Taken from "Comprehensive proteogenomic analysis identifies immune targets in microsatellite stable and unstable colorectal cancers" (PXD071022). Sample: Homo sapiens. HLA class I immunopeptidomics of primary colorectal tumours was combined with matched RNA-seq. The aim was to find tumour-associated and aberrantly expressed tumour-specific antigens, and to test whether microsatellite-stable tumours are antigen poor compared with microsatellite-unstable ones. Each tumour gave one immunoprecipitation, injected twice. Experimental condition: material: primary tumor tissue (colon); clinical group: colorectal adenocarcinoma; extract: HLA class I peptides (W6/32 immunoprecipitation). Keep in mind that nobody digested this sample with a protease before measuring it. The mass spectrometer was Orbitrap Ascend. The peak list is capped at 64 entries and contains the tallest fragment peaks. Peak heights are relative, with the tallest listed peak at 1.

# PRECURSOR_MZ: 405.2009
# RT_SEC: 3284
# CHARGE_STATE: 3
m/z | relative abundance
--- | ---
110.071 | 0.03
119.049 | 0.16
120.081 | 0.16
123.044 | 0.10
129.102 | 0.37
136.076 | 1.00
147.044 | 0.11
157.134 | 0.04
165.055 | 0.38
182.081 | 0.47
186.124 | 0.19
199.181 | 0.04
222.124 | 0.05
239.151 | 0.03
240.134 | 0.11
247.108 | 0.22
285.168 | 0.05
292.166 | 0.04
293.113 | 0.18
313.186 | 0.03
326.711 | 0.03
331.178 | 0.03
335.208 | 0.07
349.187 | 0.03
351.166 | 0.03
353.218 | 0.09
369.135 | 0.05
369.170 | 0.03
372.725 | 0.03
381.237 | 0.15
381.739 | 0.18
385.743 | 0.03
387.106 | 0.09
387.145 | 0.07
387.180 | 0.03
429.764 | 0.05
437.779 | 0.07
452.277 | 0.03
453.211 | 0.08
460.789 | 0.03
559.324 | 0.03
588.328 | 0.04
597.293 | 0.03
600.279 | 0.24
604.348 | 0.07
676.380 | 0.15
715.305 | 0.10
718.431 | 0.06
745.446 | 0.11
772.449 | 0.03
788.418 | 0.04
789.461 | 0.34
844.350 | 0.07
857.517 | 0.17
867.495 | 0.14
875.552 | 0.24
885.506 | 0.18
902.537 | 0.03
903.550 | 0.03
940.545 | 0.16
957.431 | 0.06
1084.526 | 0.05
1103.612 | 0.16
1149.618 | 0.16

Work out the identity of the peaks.
b2-H2O(2+) 120.081
immonium Y 136.076
y1 182.081
b2-H2O 239.151
b2-NH3 240.134
b3-NH3 353.218
y3 453.211
b5-NH3 597.293
y4 600.279
y5 715.305
y6 844.350
y7 957.431

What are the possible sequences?
1. QKLEDFRDY (99%)

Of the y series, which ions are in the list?
y1, y3, y4, y5, y6 and y7.

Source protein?
Alpha-actinin-1 (ACTN1, P12814), residues 311 to 319 (not unique: other genes encoding it, 1).

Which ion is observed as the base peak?
The signal at m/z 136.076 is annotated immonium Y: the immonium ion of tyrosine.